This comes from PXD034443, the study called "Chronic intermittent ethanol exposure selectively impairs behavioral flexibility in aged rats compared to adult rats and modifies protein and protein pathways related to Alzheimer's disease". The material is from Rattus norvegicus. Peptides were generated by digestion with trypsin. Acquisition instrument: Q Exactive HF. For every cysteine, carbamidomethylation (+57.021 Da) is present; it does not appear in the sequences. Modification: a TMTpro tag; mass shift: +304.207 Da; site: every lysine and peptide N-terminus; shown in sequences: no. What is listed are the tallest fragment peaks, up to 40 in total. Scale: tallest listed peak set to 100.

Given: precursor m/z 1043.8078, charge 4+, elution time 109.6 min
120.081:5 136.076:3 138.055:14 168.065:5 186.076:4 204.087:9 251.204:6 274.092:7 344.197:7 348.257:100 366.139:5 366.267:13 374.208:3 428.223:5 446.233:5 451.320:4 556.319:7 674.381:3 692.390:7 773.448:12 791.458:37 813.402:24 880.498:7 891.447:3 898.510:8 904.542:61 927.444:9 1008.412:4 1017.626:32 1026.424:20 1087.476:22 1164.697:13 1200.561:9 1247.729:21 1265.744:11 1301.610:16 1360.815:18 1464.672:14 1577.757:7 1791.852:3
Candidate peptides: {"SVNSVLLFTILNPIYSITTDVLYTICNPCGPVQR": "90%"}
Chemical formula: C182[13C]7H304N44[15N]2O55S2 | Monoisotopic mass: 4171.2022 Da | Mass error: -0.0 ppm | Intensity explained: 60% | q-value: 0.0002 | Protein's organism: Rattus norvegicus | Precursor neutral mass: 4171.202 Da | Order not shown by the fragments: S1-S4, I10-T19, D20-V21, P28-C29, G30-R34
Marked peaks: F immonium (120.081), Y immonium (136.076), int(PIY) (374.208), y5 (556.319), b4-H2O (674.381), b4 (692.390), b5-H2O (773.448), b5 (791.458), y7 (813.402), b6 (904.542), y8 (927.444), b7 (1017.626), y9 (1087.476), b8 (1164.697), y10 (1200.561), b9-H2O (1247.729), b9 (1265.744), y11 (1301.610), b10-H2O (1360.815), y12 (1464.672), y13 (1577.757), y15 (1791.852)